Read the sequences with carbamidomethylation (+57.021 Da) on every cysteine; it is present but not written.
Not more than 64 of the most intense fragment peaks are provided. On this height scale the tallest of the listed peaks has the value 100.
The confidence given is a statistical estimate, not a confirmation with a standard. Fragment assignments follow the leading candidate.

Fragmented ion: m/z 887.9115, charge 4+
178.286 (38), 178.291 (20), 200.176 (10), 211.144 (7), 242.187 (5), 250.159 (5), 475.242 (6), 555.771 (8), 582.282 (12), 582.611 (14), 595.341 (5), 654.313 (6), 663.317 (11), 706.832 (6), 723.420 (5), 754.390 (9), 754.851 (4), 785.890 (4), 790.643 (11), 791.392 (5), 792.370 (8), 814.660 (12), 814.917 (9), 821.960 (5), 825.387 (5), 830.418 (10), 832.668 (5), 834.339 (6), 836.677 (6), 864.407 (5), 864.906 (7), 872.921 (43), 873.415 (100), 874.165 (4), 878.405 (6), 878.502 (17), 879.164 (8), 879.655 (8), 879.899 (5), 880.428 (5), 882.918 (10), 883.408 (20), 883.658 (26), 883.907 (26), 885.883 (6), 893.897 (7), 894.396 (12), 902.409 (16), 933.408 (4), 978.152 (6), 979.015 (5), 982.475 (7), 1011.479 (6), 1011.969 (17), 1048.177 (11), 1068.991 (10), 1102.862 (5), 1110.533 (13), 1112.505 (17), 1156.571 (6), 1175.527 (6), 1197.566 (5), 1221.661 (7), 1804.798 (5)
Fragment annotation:
475.242 → y3 +HYR
834.339 → y6 +DEN[+0.9840]
933.408 → y7 +V
1175.527 → y9 +EL
873.415 → y14 2+
582.611 → y14 3+
1011.969 → y17 2+ +GGY
1068.991 → y18 2+ +N
1112.505 → y19 2+ +S
894.396 → y23 3+
754.390 → b6
982.475 → b8 +NN
1110.533 → b9 +Q
555.771 → b9 2+
1197.566 → b10 +S
663.317 → b11 2+ +Q
706.832 → b12 2+ +S
792.370 → b14 2+ +NG
902.409 → b16 2+ +GY
864.407 → y14-H2O 2+
864.906 → y14-NH3 2+
654.313 → b11-H2O 2+
754.851 → b13-H2O 2+
893.897 → b16-NH3 2+
883.408 → precursor-H2O 4+
883.658 → precursor-NH3 4+
883.907 → precursor-NH3 4+ isotope
Candidates:
* LFNHLENNQSQSNGGYPPYNVELVDEN[+0.9840]HYR | 85%
* none of these | 15%
Formula: C155H222N44O53
Calculated monoisotopic mass: 3547.6029 Da
Precursor error: +3.9 ppm
Explained intensity: 52%
Cleavages seen: 14 of 29
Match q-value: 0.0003
Protein: Small heat shock protein IbpA (ibpA, P0C055)
Position in protein: 19-48
Taxon: Escherichia coli
Precursor neutral mass: 3547.617 Da

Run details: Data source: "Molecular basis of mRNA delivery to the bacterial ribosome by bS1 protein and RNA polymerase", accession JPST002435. organism=Escherichia coli. The sample: fraction: peptide SEC fraction 7. Digest: trypsin. For these measurements the instrument was Orbitrap Fusion Lumos and fragmentation was done by HCD.